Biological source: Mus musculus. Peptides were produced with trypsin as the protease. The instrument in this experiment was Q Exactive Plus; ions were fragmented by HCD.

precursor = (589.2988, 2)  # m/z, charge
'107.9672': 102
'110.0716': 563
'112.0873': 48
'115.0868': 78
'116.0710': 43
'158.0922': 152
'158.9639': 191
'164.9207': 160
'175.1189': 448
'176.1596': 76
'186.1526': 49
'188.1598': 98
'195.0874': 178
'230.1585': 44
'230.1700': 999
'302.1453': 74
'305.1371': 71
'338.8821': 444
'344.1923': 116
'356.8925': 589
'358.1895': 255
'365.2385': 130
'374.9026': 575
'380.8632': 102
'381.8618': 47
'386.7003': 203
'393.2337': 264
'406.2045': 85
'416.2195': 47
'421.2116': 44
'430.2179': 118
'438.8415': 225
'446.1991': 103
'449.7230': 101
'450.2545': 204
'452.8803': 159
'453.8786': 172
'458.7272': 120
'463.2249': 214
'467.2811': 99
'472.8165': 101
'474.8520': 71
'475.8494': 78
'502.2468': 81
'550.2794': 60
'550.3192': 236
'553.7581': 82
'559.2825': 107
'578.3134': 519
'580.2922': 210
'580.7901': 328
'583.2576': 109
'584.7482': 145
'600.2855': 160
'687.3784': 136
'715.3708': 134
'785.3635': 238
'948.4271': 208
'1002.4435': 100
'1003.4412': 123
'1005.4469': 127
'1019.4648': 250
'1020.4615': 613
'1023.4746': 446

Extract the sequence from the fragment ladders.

The precursor is at m/z 589.2988, its charge is 2+, and its neutral mass is 1176.583 Da.

y series read C-terminus first; origin at water plus a proton (19.018):
y1 175.1189: +156.1011 = R
y? 406.2045: +231.0856 = a gap that could be A + C(+57.02)
y? 463.2249: +57.0204 = G
y? 600.2855: +137.0606 = H
y? 785.3635: +185.0780 = a gap that could be A + N, or G + Q
Mass difference, last y ion to MH+: 392.23 = Y with the terminal +229.16

With a proton (1.007) as the starting point, the b ladder from the N-terminus reads:
b1 393.2337: +392.2264 = Y with the terminal +229.16
b2 450.2545: +57.0208 = G
b3 578.3134: +128.0589 = Q
b4 715.3708: +137.0574 = H

Reading, N- to C-terminus: [TMT6plex]-YGQHG(231.0856 Da)R (unresolved stretches are given as masses).

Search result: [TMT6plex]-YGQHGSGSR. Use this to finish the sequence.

231.0856 = SGS (calculated 231.086)
Peptide mass: 1176.584 Da (calculated).

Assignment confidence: 0.99
What each peak is: 230.17 [cleaved tag]; 110.07 [immonium H]; 578.31 [b3]; 175.12 [y1]; 580.79 [parent-NH3++]; 393.23 [b1]; 358.19 [b4++]; 785.36 [y8]; 550.32 [a3]; 463.22 [y5]; 580.29 [parent-H2O++]; 450.25 [b2]; 386.70 [b5++]; 195.09 [int HG]; 600.29 [y6]; 158.09 [y1-NH3]; 687.38 [a4]; 715.37 [b4]; 365.24 [a1]; 458.73 [b7++]; 430.22 [b6++]; 583.26 [y6-NH3]; 446.20 [y5-NH3]; 449.72 [b7-H2O++]; 406.20 [y4]; 502.25 [b8++]; 302.15 [y3-NH3]; 112.09 [immonium R-NH3]; 421.21 [b6-H2O++]